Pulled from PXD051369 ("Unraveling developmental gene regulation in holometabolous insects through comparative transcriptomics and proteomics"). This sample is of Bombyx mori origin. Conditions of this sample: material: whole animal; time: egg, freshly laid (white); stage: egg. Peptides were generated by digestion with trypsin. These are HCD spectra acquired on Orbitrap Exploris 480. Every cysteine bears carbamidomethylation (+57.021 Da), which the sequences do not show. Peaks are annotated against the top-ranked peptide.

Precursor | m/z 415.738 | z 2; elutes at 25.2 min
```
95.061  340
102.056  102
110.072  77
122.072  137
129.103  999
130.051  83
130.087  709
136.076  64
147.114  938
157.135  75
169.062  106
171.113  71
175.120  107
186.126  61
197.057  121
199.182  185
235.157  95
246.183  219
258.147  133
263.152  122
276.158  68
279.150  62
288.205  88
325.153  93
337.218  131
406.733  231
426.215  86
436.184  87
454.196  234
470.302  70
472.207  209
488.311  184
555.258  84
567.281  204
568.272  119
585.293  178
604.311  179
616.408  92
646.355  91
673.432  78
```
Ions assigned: 102.056 [imm(E)] | 129.103 [y1-H2O] | 130.051 [a1] | 130.087 [y1-NH3] | 147.114 [y1] | 186.126 [int. GK] | 197.057 [b2-H2O] | 246.183 [y2] | 258.147 [int. KE] | 325.153 [b3-H2O] | 337.218 [y6^2+] | 406.733 [p-H2O^2+] | 454.196 [b4-H2O] | 470.302 [y4-H2O] | 472.207 [b4] | 488.311 [y4] | 567.281 [b5-H2O] | 585.293 [b5] | 616.408 [y5] | 673.432 [y6]
Proposed peptides:
#1 (+42.01)-DGKEIVK (confidence 0.85)
Modifications: acetylation on the N-terminus
Calculated mass: 829.4545 Da
Share of listed intensity explained: 69%
Cleavages seen: 6 of 6
Neutral mass: 829.461 Da
Order not shown by the fragments: none